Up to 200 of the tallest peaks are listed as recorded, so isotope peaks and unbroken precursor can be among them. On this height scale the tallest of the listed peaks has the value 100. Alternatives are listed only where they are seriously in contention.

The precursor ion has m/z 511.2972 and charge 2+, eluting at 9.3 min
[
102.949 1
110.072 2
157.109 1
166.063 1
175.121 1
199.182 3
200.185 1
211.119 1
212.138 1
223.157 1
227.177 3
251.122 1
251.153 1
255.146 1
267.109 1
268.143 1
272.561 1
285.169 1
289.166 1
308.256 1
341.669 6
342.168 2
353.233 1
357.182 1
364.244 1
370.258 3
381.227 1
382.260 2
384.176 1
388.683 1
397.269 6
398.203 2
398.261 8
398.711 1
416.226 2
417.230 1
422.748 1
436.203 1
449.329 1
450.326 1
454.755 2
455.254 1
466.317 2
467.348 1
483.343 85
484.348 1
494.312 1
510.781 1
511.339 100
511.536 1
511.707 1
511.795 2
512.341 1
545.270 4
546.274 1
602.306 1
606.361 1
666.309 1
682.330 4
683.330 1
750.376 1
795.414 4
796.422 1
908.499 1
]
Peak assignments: H immonium (110.072) | y(1)-H2O (157.109) | y(1) (175.121) | a(2) (199.182) | a(2) isotope (200.185) | b(2) (227.177) | y(2)-NH3 (255.146) | y(6)++ (341.669) | y(6)++ isotope (342.168) | y(4) (416.226) | y(4) isotope (417.230) | y(8)++ (454.755) | y(8)++ isotope (455.254) | y(5) (545.270) | y(5) isotope (546.274) | b(5) (606.361) | y(6) (682.330) | y(6) isotope (683.330) | y(7) (795.414) | y(7) isotope (796.422) | y(8) (908.499)
Proposed peptide: ILLHEGSPR
Assignment confidence: 99%
Could also be: none
PTMs: none; Chemical formula: C45H76N14O13; Error: +8.0 ppm; Bond coverage: 6 of 8; Organism: Acididesulfobacillus acetoxydans; Precursor neutral mass: 1020.580 Da; Residues the ladder does not order: G6-P8

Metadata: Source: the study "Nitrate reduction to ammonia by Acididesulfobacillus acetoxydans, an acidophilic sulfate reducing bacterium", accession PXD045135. Sample organism: Acididesulfobacillus acetoxydans. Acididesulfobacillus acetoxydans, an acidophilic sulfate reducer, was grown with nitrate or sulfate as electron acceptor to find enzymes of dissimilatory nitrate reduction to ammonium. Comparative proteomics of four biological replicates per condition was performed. Sample details: strain: DSM 29876; material: cells; medium: anoxic basal medium with glycerol and yeast extract; time: mid-exponential phase; treatment: nitrate as electron acceptor (20 mM nitrate). Peptides were produced with trypsin as the protease. Fragmentation: HCD; instrument: Orbitrap Exploris 480.